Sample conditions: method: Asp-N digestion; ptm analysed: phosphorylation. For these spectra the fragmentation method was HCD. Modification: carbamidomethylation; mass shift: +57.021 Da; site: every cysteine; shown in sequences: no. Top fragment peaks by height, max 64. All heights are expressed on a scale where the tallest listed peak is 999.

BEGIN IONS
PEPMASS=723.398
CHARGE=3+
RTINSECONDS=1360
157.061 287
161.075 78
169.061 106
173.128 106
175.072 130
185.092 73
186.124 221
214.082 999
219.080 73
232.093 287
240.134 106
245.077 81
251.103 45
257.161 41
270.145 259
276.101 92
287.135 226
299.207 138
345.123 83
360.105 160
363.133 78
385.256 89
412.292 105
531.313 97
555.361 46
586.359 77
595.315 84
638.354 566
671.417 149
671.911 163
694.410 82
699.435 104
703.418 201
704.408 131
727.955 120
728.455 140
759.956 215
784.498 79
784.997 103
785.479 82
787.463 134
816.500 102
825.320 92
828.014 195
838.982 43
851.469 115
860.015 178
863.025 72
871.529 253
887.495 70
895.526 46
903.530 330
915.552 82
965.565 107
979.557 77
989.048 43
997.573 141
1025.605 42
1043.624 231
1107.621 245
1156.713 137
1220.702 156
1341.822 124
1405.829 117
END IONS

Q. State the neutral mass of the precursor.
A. 2167.172 Da = 3 × (m/z − 1.00728).

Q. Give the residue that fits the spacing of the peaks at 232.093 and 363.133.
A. That is a gap of 131.040, so it matches methionine (M) (residue mass 131.040).

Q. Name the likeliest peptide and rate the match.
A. SSGMSSLLGKIGAKKQKM[Oxidation]STL
P(correct): 99%

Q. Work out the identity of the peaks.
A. y5 at 595.315, y7 at 851.469, y8 at 979.557, y10 at 1107.621, y11 at 1220.702, y13 at 1405.829, y13^2 at 703.418, y14^2 at 759.956, y15^2 at 816.500, y16^2 at 860.015, y17^2 at 903.530, y19^2 at 997.573, b2 at 175.072, b3 at 232.093, b4 at 363.133, y5-CH4SO at 531.313, y10-CH4SO at 1043.624, y11-CH4SO at 1156.713, y13-CH4SO at 1341.822, y13-CH4SO^2 at 671.417, y13-H2O^2 at 694.410, y14-CH4SO^2 at 727.955, y15-CH4SO^2 at 784.498, y16-CH4SO^2 at 828.014, y17-CH4SO^2 at 871.529, y19-CH4SO^2 at 965.565, y19-NH3^2 at 989.048, b2-H2O at 157.061, b3-H2O at 214.082, b4-H2O at 345.123, GK internal at 186.124, MS internal at 219.080, KQ internal at 257.161, SGM internal at 276.101, LGK internal at 299.207, KKQ internal at 385.256, LLGK internal at 412.292, y14-CH4SO^2 13C at 728.455, y15-CH4SO^2 13C at 784.997